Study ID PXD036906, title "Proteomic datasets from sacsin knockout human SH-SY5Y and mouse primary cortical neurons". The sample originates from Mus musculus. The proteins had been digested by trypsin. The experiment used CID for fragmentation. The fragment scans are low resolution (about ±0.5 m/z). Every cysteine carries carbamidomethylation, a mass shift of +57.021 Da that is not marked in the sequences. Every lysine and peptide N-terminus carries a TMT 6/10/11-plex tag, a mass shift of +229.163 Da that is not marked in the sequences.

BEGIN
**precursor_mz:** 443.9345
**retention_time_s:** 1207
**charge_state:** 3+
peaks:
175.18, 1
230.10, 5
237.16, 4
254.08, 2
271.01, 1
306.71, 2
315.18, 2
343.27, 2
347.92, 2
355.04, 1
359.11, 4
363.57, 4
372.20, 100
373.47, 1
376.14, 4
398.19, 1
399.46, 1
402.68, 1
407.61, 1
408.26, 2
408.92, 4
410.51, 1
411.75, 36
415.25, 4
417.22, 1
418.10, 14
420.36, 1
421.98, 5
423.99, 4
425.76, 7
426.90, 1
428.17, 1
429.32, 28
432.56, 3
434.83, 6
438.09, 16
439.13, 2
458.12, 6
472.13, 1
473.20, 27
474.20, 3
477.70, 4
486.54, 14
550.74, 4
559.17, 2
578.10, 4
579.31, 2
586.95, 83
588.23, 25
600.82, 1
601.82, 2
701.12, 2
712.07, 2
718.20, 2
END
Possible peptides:
- EVENRPK	secure, 99%
Modifications: only the fixed ones | Error: -0.1 ppm | Share of listed intensity explained: 44% | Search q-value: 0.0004 | Observed mass: 1328.782 Da | Order not shown by the fragments: N4-R5
Peak labels:
ion	m/z
y1	376.14
y2	473.20
y2²⁺	237.16
y4²⁺	372.20
y6²⁺	486.54
b2	458.12
b5²⁺	429.32
a3	559.17
precursor-H2O³⁺	438.09
y2 iso1	474.20